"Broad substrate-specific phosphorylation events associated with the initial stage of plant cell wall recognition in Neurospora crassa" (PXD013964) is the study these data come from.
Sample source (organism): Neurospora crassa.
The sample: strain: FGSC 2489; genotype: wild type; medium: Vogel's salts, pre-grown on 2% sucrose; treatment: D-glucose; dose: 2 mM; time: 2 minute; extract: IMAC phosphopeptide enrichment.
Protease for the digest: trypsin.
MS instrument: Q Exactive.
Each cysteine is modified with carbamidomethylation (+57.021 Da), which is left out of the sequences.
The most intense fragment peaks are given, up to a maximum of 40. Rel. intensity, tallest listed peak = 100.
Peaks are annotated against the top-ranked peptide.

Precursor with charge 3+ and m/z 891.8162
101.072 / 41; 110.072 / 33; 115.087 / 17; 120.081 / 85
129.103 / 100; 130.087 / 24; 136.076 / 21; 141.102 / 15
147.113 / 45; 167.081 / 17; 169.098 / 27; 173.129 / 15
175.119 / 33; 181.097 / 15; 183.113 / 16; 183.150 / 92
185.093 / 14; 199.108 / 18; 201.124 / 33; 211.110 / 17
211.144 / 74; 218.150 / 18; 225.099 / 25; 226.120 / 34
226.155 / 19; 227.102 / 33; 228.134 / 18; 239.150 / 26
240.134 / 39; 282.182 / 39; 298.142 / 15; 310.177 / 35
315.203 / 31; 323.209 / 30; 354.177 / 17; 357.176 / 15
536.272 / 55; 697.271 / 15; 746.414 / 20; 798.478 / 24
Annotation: y1-H2O = 129.103; y1 = 147.113; Imm-Q = 101.072; a2 = 201.124; y7 = 798.478; y1-NH3 = 130.087; y2 = 218.150; b2-H2O = 211.110; b3 = 357.176
Likeliest peptide: EVQKPQQPPKPAVAS[Phospho]PLPILEQAK
Est. probability: 60%
Next best: other [40%]
Neutral mass: 2672.427 Da